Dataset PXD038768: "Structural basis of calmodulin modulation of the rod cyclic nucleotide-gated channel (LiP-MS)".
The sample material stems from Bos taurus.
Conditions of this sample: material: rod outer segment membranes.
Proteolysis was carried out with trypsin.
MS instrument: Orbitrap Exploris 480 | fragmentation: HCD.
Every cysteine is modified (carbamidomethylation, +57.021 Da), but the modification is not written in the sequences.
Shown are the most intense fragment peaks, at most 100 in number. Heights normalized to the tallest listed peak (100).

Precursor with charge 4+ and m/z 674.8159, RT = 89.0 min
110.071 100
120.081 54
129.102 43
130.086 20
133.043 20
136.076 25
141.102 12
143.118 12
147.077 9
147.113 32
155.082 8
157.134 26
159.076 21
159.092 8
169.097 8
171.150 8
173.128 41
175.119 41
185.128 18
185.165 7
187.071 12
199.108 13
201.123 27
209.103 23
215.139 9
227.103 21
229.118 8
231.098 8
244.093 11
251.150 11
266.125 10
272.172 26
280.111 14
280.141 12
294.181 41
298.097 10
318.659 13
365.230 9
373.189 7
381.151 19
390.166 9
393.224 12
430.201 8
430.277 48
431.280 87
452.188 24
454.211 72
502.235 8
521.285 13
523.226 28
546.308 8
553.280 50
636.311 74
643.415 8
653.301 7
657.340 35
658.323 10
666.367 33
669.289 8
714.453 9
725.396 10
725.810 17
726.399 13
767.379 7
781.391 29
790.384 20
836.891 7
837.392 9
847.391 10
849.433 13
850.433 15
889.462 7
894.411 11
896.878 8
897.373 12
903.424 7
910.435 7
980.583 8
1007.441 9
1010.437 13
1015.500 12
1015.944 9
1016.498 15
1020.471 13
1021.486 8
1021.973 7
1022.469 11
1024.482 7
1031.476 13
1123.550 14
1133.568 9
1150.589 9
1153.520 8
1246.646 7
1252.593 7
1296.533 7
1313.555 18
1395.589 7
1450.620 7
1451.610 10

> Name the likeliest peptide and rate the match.
IAAHQDPGTELLHCENEDLVCFK
Estimated confidence: 99%

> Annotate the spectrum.
m/z 110.071: Imm-H
m/z 120.081: Imm-F
m/z 129.102: y1-H2O
m/z 130.086: y1-NH3
m/z 133.043: Imm-C(cam)
m/z 147.113: y1
m/z 155.082: int(PG)
m/z 157.134: a2
m/z 159.076: int(GT)
m/z 185.128: b2
m/z 201.123: int(DL-CO)
m/z 209.103: int(AH)
m/z 229.118: int(DL)
m/z 231.098: int(TE)
m/z 244.093: int(QD)
m/z 251.150: int(LH)
m/z 266.125: int(HQ)
m/z 280.141: int(AAH)
m/z 294.181: y2
m/z 298.097: int(HC)
m/z 318.659: b6++
m/z 365.230: a4
m/z 373.189: int(LVC)
m/z 381.151: int(HQD)
m/z 393.224: b4
m/z 452.188: int(AHQD)
m/z 454.211: y3
m/z 521.285: b5
m/z 553.280: y4
m/z 636.311: b6
m/z 666.367: y5
m/z 725.810: y11++
m/z 781.391: y6
m/z 790.384: b8
m/z 836.891: b15++
m/z 837.392: b15++ isotope
m/z 894.411: y14-H2O++
m/z 910.435: y7
m/z 1007.441: y8-NH3
m/z 1015.944: b18++
m/z 1020.471: b10
m/z 1021.973: y17-H2O++
m/z 1022.469: y17-NH3++
m/z 1024.482: y8
m/z 1133.568: b11
m/z 1153.520: y9
m/z 1246.646: b12
m/z 1296.533: y10-NH3
m/z 1313.555: y10
m/z 1450.620: y11

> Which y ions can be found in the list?
y1, y2, y3, y4, y5, y6, y7, y8, y9, y10 and y11.

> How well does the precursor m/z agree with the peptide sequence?
The expected m/z is 674.8165, making the error -0.9 ppm.

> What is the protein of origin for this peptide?
Adenosine 5'-monophosphoramidase HINT3 (HINT3, Q2YDJ4), residues 53 to 75.